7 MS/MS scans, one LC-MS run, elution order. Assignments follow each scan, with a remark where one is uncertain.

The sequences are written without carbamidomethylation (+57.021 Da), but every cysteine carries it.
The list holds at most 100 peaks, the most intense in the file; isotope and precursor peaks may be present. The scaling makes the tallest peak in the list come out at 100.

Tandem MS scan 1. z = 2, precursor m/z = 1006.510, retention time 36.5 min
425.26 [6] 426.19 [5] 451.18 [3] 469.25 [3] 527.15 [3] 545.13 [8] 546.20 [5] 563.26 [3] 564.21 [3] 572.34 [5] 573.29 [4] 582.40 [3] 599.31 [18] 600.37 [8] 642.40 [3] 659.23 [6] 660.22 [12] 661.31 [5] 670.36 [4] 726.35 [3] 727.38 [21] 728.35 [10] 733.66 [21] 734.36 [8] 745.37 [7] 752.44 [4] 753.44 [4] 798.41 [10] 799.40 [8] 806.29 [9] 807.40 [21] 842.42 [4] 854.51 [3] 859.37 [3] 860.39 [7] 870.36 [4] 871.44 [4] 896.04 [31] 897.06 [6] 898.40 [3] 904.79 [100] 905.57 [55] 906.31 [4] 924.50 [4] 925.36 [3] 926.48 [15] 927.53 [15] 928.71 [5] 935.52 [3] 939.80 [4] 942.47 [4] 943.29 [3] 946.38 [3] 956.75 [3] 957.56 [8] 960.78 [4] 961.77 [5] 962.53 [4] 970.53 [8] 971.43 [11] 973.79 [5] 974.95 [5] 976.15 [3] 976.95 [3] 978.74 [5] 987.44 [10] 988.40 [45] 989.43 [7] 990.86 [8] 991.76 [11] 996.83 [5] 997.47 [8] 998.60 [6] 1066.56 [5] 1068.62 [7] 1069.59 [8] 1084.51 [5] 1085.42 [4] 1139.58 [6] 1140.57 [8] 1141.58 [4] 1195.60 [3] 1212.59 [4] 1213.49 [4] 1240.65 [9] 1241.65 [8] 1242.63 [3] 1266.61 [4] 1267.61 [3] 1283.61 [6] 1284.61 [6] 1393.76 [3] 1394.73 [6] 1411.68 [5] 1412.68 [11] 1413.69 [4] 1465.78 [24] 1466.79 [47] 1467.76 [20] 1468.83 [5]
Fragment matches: b_6-H2O (527.15); b_6 (545.13); y_5 (599.31); y_5 isotope (600.37); y_6 (670.36); y_7 (727.38); y_7 isotope (728.35); y_17 2+ (733.66); y_8 (798.41); y_21 2+ (904.79); y_10 (926.48); b_11 (942.47); b_11 isotope (943.29); y_11 (997.47); y_11 isotope (998.60); b_13-H2O (1066.56); y_12 (1068.62); b_13 (1084.51); y_13 (1139.58); b_15 (1212.59); y_14 (1240.65); y_14 isotope (1241.65); b_16 (1283.61); b_18 (1411.68); y_17 (1465.78)
Top candidate: AMPSGTPGATAAAGAAGAPVVER via the M+2 peak 99%
Molecular formula: C84H140N26O29S; Organism: Chlamydomonas reinhardtii; Precursor neutral mass: 2011.005 Da (M+2 peak)

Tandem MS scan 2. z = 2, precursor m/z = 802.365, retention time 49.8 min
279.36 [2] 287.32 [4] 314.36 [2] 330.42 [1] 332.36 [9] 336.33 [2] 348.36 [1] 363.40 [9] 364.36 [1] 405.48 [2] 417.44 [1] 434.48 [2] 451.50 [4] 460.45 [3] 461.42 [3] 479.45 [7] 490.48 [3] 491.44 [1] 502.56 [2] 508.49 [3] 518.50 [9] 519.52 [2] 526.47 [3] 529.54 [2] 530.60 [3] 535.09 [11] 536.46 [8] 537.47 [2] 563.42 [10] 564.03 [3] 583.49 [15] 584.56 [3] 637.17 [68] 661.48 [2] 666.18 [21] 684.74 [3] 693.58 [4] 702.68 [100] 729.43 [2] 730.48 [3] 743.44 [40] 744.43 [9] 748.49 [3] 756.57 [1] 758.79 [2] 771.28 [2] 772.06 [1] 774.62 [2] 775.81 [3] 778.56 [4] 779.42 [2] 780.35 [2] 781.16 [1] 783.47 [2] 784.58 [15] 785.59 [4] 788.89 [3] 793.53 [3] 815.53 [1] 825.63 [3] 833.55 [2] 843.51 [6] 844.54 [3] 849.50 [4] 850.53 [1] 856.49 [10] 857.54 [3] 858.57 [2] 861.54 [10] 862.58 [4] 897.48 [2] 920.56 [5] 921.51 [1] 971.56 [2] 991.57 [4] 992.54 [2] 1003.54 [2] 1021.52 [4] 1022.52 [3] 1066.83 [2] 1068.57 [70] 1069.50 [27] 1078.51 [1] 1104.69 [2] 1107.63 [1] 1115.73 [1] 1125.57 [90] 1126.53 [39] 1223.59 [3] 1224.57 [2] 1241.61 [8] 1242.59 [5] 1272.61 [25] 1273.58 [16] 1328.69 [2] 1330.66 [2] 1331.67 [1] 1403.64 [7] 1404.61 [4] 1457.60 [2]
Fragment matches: b_3 (332.36); y_3 (363.40); y_3 isotope (364.36); b_4-H2O (461.42); b_4 (479.45); b_5-H2O (518.50); b_5-H2O isotope (519.52); y_4 (526.47); y_9 2+ (535.09); b_5 (536.46); b_5 isotope (537.47); y_10 2+ (563.42); y_5 (583.49); y_5 isotope (584.56); y_11 2+ (637.17); y_12 2+ (702.68); b_7-H2O (730.48); y_6 (743.44); y_6 isotope (744.43); b_7 (748.49); precursor-H2O 2+ (793.53); b_8-H2O (843.51); b_8-H2O isotope (844.54); y_7 (856.49); y_7 isotope (857.54); b_8 (861.54); b_8 isotope (862.58); y_8 (971.56); b_9-H2O (1003.54); b_9 (1021.52); b_9 isotope (1022.52); y_9 (1068.57); y_9 isotope (1069.50); y_10 (1125.57); y_10 isotope (1126.53); b_11-H2O (1223.59); b_11-H2O isotope (1224.57); b_11 (1241.61); b_11 isotope (1242.59); y_11 (1272.61); y_11 isotope (1273.58); y_12 (1403.64); y_12 isotope (1404.61)
Top candidate: SIMFGPDICGYSTR 99%
Molecular formula: C69H106N18O22S2; Organism: Chlamydomonas reinhardtii; Precursor neutral mass: 1602.715 Da

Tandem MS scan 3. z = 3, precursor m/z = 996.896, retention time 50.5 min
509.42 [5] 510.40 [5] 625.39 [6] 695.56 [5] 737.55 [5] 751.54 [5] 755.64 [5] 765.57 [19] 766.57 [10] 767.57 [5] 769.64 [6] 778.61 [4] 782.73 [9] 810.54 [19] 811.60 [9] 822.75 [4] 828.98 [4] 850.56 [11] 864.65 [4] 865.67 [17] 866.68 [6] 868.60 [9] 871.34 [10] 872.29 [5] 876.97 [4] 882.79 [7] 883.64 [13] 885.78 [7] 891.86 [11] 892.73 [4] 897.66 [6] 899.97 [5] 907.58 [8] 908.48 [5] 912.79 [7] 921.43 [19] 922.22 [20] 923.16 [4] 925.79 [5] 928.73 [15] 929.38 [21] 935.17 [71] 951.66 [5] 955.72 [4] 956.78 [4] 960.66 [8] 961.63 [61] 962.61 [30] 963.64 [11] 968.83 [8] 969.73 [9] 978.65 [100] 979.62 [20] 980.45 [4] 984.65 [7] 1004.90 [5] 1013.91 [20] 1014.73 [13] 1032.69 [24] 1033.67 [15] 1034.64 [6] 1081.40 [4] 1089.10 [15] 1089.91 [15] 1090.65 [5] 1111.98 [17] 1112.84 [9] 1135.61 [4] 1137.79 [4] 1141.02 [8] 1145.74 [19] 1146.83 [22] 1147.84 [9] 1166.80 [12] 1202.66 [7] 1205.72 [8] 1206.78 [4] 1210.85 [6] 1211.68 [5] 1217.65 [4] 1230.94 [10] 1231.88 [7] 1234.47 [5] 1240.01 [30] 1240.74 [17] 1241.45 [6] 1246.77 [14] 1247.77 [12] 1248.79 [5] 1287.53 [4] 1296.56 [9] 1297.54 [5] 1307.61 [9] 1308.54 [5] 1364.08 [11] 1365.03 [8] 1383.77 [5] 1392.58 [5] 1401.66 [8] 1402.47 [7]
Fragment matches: b_5 (509.42); b_7 (695.56); y_7 (765.57); y_7 isotope (766.57); b_8 (810.54); b_8 isotope (811.60); y_8 (864.65); b_17 2+ (871.34); y_17 2+ (891.86); y_9 (961.63); y_9 isotope (962.61); b_20 2+ (1013.91); y_10 (1032.69); y_10 isotope (1033.67); y_21 2+ (1089.10); b_22 2+ (1111.98); y_11 (1145.74); y_22 2+ (1146.83); b_12 (1205.72); b_12 isotope (1206.78); y_24 2+ (1240.01); y_12 (1246.77); y_12 isotope (1247.77); y_25 2+ (1296.56); b_25 2+ (1307.61); b_26 2+ (1364.08)
Top candidate: GKPLLGEDGKPLPLTSHTLAPVPFFIGGK via the M+2 peak 99%
Molecular formula: C141H224N34O37; Precursor neutral mass: 2987.666 Da (M+2 peak)

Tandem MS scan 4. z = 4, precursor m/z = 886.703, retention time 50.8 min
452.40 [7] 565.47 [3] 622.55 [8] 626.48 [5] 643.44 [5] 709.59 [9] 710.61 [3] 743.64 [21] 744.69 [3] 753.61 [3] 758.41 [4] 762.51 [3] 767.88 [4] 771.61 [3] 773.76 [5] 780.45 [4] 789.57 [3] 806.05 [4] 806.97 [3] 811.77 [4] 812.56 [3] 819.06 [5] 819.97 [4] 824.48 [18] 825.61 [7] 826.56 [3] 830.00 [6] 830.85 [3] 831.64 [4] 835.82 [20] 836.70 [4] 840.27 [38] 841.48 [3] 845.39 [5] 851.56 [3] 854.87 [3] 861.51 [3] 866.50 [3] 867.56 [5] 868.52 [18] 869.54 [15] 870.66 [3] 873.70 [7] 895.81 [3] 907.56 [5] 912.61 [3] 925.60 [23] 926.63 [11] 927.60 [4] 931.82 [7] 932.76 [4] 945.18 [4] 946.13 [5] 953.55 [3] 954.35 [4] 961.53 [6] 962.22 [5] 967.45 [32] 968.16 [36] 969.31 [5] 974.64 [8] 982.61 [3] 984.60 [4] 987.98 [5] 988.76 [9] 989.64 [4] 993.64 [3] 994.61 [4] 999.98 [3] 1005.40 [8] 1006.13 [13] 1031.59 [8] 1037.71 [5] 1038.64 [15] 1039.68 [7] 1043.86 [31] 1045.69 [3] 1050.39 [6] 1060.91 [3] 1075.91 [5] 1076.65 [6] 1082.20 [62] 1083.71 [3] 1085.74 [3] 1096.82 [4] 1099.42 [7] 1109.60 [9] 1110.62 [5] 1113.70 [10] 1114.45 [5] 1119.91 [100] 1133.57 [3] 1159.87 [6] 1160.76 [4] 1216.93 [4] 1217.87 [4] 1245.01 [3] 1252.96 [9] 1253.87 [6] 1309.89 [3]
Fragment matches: y_4 (452.40); y_5 (565.47); y_6 (622.55); b_6 (643.44); y_7 (709.59); y_7 isotope (710.61); y_8 (824.48); y_8 isotope (825.61); b_23 3+ (835.82); b_8-H2O (851.56); y_9 (925.60); y_9 isotope (926.63); y_27 3+ (967.45); b_9 (982.61); b_17 2+ (988.76); y_28 3+ (1005.40); y_10 (1038.64); y_10 isotope (1039.68); y_11 (1109.60); y_11 isotope (1110.62); y_31-H2O 3+ or y_31-NH3 3+ (1113.70); b_23 2+ (1252.96)
Top candidate: SVLDNNPELYIHLQPNKADGTLAITDSGIGM[Oxidation]TK via the M+2 peak 95%
Molecular formula: C153H249N41O53S; Organism: Chlamydomonas reinhardtii; Precursor neutral mass: 3542.783 Da (M+2 peak)

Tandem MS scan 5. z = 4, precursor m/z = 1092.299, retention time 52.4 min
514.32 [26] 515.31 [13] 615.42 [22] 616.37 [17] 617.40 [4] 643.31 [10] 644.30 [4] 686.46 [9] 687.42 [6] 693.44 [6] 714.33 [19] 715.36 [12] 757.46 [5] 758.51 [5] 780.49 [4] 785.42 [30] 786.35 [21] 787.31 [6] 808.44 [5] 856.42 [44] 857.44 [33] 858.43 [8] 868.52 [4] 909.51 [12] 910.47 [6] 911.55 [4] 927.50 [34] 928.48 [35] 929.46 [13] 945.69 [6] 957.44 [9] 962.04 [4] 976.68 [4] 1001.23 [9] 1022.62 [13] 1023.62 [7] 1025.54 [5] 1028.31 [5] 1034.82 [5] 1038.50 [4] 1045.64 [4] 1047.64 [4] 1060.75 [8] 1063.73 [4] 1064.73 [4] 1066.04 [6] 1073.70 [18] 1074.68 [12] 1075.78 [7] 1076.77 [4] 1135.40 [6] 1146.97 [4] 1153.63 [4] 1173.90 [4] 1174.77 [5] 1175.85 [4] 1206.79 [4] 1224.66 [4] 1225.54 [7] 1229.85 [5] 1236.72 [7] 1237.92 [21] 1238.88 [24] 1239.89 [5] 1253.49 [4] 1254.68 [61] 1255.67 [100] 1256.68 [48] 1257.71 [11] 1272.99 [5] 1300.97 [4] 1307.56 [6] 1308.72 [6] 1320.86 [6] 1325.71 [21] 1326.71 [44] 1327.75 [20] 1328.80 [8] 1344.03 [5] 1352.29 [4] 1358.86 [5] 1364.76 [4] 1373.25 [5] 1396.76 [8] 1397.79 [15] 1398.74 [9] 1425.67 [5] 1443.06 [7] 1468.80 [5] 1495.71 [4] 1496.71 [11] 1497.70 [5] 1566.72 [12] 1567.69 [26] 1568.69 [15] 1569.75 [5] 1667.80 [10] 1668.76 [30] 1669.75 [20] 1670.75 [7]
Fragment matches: y_7 (693.44); y_8 (808.44); y_9 (909.51); y_9 isotope (910.47); y_10 (1022.62); y_10 isotope (1023.62); b_9 (1025.54); y_21 2+ (1066.04); b_20 2+ (1174.77); y_12 (1206.79); b_21 2+ (1238.88); b_11 (1253.49); y_13 (1307.56); y_14 (1364.76)
Top candidate: YMSLTDKSVLDNN[Deamidated]PELYIHLQPNKADGTLAITDSGIGMTK via the M+1 peak 30%; else YMSLTDKSVLDN[Deamidated]NPELYIHLQPNKADGTLAITDSGIGMTK via the M+1 peak 30%; else YMSLTDKSVLDNNPELYIHLQPNKADGTLAITDSGIGMTK via the M+2 peak 15%; else YMSLTDKSVLDNNPELYIHLQPN[Deamidated]KADGTLAITDSGIGMTK via the M+1 peak 10%; else anything else 15%
Organism: Chlamydomonas reinhardtii; Precursor neutral mass: 4365.167 Da (M+1 peak)

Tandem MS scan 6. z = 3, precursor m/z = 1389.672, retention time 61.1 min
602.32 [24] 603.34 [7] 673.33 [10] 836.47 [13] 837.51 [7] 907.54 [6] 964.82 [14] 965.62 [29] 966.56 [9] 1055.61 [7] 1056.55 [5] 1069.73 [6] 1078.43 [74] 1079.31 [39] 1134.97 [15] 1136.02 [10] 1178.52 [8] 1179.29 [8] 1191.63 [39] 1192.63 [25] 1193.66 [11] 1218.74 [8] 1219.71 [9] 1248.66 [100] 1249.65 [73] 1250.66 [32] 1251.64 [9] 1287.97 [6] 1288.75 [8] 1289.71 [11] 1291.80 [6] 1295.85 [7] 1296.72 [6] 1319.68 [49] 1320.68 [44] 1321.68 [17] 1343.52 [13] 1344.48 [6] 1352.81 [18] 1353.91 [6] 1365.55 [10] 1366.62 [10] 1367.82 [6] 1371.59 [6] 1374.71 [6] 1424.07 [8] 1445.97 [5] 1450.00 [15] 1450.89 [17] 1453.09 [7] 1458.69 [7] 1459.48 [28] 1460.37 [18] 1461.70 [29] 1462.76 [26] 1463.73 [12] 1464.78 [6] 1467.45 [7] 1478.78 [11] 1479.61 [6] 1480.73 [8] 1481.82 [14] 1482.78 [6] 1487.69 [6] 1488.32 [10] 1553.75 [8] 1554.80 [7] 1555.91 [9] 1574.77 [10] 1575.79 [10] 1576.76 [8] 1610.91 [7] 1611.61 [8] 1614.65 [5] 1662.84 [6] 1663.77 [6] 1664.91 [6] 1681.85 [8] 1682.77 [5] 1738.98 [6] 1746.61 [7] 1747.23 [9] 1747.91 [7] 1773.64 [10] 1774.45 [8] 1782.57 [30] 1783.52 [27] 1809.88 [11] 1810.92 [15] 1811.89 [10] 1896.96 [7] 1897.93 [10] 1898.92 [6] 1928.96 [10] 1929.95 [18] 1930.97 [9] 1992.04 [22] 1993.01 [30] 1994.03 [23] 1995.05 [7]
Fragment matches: y_5 (602.32); y_5 isotope (603.34); y_6 (673.33); y_7 (836.47); y_7 isotope (837.51); y_8 (965.62); y_8 isotope (966.56); b_8 (1055.61); b_8 isotope (1056.55); y_20 2+ (1078.43); y_21 2+ (1134.97); y_10 (1191.63); y_10 isotope (1192.63); b_9 (1218.74); y_11 (1248.66); y_11 isotope (1249.65); b_21 2+ (1295.85); y_12 (1319.68); y_12 isotope (1320.68); b_25-H2O 2+ (1450.00); b_25 2+ (1458.69); y_14 (1461.70); b_11 (1480.73); y_15 (1574.77); y_15 isotope (1575.79); b_13-H2O (1662.84); b_30 2+ (1746.61); b_14 (1809.88); b_14 isotope (1810.92); b_15 (1896.96); y_18 (1928.96); b_16-H2O (1992.04); b_16-NH3 (1993.01); b_16-NH3 isotope (1994.03)
Top candidate: FHPVFQWLYFDSLESLPEPEQLAAAGPEEYAPLGCR via the M+3 peak 65%; else FHPVFQWLYFDSLESLPEPEQ[Deamidated]LAAAGPEEYAPLGCR via the M+2 peak 15%; else FHPVFQ[Deamidated]WLYFDSLESLPEPEQLAAAGPEEYAPLGCR via the M+2 peak 15%
Organism: Chlamydomonas reinhardtii; Precursor neutral mass: 4165.994 Da (M+3 peak)

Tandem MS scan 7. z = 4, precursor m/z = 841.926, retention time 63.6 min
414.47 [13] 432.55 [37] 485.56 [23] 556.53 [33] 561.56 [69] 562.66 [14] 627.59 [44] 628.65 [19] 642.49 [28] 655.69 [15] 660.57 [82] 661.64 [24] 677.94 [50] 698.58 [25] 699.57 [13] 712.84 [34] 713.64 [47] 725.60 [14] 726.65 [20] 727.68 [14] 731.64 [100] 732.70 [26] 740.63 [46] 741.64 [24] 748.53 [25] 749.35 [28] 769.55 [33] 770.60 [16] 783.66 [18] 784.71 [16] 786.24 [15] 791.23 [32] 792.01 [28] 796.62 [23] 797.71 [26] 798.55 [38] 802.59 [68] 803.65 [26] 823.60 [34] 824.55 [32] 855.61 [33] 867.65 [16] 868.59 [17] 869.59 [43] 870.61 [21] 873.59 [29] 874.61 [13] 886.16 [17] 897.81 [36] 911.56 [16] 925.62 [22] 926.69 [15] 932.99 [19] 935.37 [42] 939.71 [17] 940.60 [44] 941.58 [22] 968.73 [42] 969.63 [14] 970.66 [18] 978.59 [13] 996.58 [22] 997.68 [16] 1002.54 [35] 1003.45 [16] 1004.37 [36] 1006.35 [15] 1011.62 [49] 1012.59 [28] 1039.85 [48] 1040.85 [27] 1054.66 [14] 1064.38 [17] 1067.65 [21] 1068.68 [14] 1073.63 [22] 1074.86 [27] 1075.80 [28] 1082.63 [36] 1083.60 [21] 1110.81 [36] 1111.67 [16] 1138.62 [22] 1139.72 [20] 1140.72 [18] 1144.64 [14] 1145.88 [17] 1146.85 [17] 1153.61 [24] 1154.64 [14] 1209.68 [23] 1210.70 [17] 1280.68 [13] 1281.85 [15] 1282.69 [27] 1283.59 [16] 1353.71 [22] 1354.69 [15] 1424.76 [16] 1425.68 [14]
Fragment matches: b_5 (414.47); y_4 (432.55); b_6 (485.56); b_7 (556.53); y_5 (561.56); y_5 isotope (562.66); b_8 (627.59); b_8 isotope (628.65); y_6 (660.57); y_6 isotope (661.64); y_7 (731.64); y_7 isotope (732.70); b_9 (740.63); b_9 isotope (741.64); y_8 (802.59); y_8 isotope (803.65); b_10 (869.59); b_10 isotope (870.61); y_9 (873.59); y_9 isotope (874.61); b_21 2+ (897.81); y_21 2+ (935.37); b_11 (940.60); b_11 isotope (941.58); b_23 2+ (968.73); y_22 2+ (970.66); y_10 (1002.54); y_10 isotope (1003.45); b_24 2+ (1004.37); y_23 2+ (1006.35); b_12 (1011.62); b_12 isotope (1012.59); b_25 2+ (1039.85); y_11 (1073.63); b_13 (1082.63); b_13 isotope (1083.60); b_27 2+ (1110.81); y_12 (1144.64); b_31 2+ (1281.85)
Top candidate: AAAAEAAALEAAAAEAAAVQAAAAAAAAAEAAAVEDAAR via the M+1 peak 98%
Molecular formula: C140H231N43O53; Organism: Chlamydomonas reinhardtii; Precursor neutral mass: 3363.675 Da (M+1 peak)

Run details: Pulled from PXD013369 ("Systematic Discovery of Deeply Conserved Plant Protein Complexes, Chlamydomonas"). Sample: Chlamydomonas reinhardtii. Protease used: trypsin. Frag. method: CID. Low-resolution MS/MS; allow 0.5 m/z on fragment masses.